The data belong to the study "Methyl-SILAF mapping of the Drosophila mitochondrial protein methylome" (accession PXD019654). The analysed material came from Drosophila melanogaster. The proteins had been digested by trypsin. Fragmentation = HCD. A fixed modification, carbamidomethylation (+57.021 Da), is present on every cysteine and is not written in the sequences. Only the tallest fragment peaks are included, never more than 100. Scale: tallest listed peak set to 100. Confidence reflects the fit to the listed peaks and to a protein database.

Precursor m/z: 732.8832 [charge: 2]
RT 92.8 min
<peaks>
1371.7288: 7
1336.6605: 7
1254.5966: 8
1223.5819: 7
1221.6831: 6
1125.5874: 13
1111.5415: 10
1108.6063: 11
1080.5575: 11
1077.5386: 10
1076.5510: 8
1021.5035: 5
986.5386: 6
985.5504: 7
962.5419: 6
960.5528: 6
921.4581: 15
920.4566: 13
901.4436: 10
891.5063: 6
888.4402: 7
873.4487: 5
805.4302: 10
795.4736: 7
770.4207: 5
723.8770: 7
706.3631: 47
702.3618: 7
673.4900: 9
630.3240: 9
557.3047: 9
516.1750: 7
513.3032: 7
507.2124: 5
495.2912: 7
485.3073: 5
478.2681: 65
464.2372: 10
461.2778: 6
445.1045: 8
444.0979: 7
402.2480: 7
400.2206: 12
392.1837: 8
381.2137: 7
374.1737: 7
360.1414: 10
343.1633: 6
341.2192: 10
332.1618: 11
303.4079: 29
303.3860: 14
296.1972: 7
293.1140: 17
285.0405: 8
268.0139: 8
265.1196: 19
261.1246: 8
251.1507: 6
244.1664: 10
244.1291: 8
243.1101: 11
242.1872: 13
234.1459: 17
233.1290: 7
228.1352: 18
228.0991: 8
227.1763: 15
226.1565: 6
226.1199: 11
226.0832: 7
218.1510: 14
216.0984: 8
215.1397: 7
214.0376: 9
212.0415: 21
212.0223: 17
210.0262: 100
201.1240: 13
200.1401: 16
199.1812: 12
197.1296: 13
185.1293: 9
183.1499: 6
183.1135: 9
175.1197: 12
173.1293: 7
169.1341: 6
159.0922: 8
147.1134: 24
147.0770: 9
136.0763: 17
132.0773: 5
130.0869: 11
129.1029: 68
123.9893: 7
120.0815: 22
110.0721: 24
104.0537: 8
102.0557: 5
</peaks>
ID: KPQSFNWLTESK (confidence 90%)
PTMs: none | Elemental formula: C67H101N17O20 | Protein: 2-hydroxyacyl-CoA lyase (Hacl, Q7K3B7) | Protein's organism: Drosophila melanogaster | Precursor neutral mass: 1463.752 Da | Order not fixed by the main ion series: S4-N6, T9-E10
Fragment assignments:
- 102.06: imm(E)
- 120.08: imm(F)
- 129.10: y1-H2O
- 130.09: y1-NH3
- 147.11: y1
- 159.09: imm(W)
- 226.16: b2
- 234.15: y2
- 464.24: y4
- 702.36: b6
- 723.88: precursor-H2O++
- 888.44: b7
- 1111.54: y9
- 1336.66: y11